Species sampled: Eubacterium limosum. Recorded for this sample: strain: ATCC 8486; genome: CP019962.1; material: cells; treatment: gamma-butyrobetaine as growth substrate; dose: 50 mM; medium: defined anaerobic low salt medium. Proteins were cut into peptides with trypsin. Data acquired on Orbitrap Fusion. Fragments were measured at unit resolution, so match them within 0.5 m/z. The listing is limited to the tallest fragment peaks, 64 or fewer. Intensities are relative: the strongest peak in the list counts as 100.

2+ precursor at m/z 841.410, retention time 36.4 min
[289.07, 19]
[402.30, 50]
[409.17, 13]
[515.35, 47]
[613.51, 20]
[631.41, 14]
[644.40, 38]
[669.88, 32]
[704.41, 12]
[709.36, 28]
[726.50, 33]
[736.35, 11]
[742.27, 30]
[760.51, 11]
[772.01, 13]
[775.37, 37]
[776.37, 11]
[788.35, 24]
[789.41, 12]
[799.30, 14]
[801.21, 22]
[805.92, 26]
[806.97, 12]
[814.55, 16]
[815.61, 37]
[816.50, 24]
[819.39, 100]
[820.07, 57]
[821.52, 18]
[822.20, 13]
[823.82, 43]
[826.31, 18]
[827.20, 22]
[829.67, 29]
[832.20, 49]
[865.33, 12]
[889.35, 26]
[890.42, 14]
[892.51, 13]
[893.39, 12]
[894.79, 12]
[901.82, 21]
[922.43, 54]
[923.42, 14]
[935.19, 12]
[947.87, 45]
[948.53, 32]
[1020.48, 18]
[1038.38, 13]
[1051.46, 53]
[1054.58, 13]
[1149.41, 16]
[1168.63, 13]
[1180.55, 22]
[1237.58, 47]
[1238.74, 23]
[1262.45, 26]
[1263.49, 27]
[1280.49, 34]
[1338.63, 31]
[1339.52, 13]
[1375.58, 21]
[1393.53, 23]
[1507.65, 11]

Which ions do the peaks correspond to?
[(289.07, "y2+"), (402.30, "y3+"), (515.35, "y4+"), (631.41, "b6+"), (644.40, "y5+"), (669.88, "y11++"), (726.50, "y12++"), (742.27, "b7-H2O+"), (775.37, "y6+"), (776.37, "y6+ isotope"), (832.20, "parent-H2O++"), (889.35, "b8-H2O+"), (890.42, "b8-H2O+ isotope"), (922.43, "y7+"), (923.42, "y7+ isotope"), (1020.48, "b9-H2O+"), (1038.38, "b9+"), (1051.46, "y8+"), (1149.41, "b10-H2O+"), (1180.55, "y9+"), (1237.58, "y10+"), (1238.74, "y10+ isotope"), (1280.49, "b11+"), (1338.63, "y11+"), (1339.52, "y11+ isotope"), (1375.58, "b12-H2O+"), (1393.53, "b12+"), (1507.65, "b13+")]

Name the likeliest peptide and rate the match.
ETITGEEFMEILNR
Reliability: 99%

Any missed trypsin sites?
No, none.